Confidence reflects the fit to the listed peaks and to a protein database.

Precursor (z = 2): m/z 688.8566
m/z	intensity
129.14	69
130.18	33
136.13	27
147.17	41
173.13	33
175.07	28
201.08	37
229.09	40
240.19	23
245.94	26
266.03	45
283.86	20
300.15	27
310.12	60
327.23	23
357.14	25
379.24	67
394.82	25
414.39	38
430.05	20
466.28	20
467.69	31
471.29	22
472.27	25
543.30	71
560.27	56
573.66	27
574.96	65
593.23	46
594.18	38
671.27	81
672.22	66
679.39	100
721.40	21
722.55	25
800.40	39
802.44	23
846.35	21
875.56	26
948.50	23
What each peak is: 147.17: y1+ +K | 310.12: y2+ +Y | 593.23: y5+ +PGE | 721.40: y6+ +K | 948.50: y8+ +NI | 574.96: y10++ +AE | 229.09: b2+ +LD | 300.15: b3+ +A | 543.30: b5+ +EN | 129.14: y1-H2O+ | 201.08: a2+ | 136.13: imm(Y)
Sequence: LDAENIKPGEYK
Estimated probability: 99%
Modifications: none | Intensity explained: 34% | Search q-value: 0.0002 | Precursor neutral mass: 1375.699 Da

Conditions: The specimen is from Xenopus laevis. Sample details: material: egg extract; extract: biotinylated H3.3 N-terminal tail peptide pull-down, streptavidin beads. Cleavage enzyme: trypsin. Fragment spectra were generated by HCD and measured on Orbitrap Fusion. Low-resolution MS/MS; allow 0.5 m/z on fragment masses.